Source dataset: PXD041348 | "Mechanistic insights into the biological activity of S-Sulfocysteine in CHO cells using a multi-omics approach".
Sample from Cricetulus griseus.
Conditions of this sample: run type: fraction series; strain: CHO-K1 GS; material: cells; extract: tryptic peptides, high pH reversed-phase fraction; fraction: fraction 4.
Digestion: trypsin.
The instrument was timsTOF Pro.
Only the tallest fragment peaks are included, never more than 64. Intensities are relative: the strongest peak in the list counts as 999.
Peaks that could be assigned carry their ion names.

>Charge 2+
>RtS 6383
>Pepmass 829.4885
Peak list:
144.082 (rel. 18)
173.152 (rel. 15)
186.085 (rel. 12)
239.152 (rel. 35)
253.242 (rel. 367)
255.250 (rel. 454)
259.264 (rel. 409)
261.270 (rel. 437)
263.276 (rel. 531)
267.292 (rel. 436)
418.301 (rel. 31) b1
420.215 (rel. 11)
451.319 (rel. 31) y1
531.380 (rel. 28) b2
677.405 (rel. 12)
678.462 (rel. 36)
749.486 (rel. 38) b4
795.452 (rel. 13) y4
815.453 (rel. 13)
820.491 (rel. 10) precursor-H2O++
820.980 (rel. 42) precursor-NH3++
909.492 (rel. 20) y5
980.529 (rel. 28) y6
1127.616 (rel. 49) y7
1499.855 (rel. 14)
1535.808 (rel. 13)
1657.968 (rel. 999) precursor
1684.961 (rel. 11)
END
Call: (tmtpro)-LLFANQSEK(tmtpro) (fairly high)
Mods: a TMTpro tag on the N-terminus and a TMTpro tag on K9 | Chemical formula: C63[13C]14H126N14[15N]4O21 | Monoisotopic mass: 1656.9696 Da | Precursor mass error: -4.3 ppm | Matched intensity: 31% | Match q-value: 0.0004 | Neutral mass: 1656.962 Da